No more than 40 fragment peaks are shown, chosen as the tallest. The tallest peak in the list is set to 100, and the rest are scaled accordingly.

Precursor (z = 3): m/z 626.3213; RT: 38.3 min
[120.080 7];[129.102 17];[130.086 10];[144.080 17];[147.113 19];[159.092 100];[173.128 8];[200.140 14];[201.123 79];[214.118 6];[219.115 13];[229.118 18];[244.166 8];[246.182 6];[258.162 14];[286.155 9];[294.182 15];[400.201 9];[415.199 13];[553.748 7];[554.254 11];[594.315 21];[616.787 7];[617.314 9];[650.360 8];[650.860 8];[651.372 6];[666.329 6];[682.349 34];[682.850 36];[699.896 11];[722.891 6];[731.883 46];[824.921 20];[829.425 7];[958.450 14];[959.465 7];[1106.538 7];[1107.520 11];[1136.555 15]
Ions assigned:
- 147.113: y1
- 246.182: y2
- 1136.555: y9
- 682.349: y11^2
- 731.883: y12^2
- 824.921: y13^2
- 229.118: b2
- 415.199: b3
- 129.102: y1-18
- 130.086: y1-17
- 201.123: a2
- 214.118: int. VN
- 258.162: int. WV-28
- 286.155: int. WV
- 400.201: int. WVN
- 159.092: imm. W
- 682.850: y11^2 isotope
Interpretation: DLWVNIDQM(ox)EKDKVK, 90%
Monoisotopic mass: 1875.9400 Da; Mass error: +1.1 ppm; Matched intensity: 67%; Backbone bonds with an ion: 6 of 14; Protein: Plexin domain-containing protein 2 (PLXDC2, Q6UX71); Position in protein: 130-144; Taxon: Homo sapiens; Measured neutral mass: 1875.942 Da

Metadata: This sample is of Homo sapiens origin. Protein digestion was performed with trypsin. These are HCD spectra.